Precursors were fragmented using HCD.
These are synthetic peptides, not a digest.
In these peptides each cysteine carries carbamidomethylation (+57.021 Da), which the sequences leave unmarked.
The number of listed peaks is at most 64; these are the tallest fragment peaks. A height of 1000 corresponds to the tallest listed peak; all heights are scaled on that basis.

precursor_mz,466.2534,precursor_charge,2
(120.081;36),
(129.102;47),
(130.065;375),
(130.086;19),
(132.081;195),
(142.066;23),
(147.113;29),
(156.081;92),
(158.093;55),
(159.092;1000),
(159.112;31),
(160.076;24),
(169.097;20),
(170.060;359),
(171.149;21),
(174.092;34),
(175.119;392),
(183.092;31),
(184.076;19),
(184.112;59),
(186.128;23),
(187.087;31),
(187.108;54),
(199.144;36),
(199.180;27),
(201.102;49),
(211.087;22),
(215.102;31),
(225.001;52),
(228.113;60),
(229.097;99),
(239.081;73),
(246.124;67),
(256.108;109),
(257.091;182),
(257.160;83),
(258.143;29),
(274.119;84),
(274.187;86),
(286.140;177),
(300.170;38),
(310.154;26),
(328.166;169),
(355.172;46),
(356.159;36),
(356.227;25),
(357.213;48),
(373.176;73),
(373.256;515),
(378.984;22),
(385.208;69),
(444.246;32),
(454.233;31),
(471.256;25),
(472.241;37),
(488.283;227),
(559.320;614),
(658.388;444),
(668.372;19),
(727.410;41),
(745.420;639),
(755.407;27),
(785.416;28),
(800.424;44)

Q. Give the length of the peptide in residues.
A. 8 residues long.

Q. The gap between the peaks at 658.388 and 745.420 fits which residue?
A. The peaks are 87.032 apart, matching serine (S) with residue mass 87.032.

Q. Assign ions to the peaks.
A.
- 158.093: y(1)-NH3
- 159.092: W immonium
- 159.112: int(SV-CO)
- 169.097: int(SV-H2O)
- 171.149: int(VV-CO)
- 175.119: y(1)
- 187.108: int(SV)
- 199.144: int(VV)
- 215.102: int(DV)
- 246.124: a(2)
- 256.108: b(2)-H2O
- 257.160: y(2)-NH3
- 258.143: int(SVA)
- 274.119: b(2)
- 274.187: y(2)
- 286.140: int(VAD)
- 355.172: b(3)-H2O
- 356.227: y(3)-NH3
- 373.256: y(3)
- 385.208: int(VADV)
- 471.256: y(4)-NH3
- 488.283: y(4)
- 559.320: y(5)
- 658.388: y(6)
- 727.410: y(7)-H2O
- 745.420: y(7)

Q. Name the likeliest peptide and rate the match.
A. WSVADVVR
P(correct): 0.99
Lower-ranked matches: none

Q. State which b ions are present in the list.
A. b2.

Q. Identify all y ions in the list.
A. y1, y2, y3, y4, y5, y6 and y7.

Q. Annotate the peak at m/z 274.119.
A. m/z 274.119 = b(2); the first 2 residues (WS), charge 1+.

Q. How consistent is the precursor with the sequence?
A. Since the calculated m/z is 466.2534, the error works out to -0.1 ppm.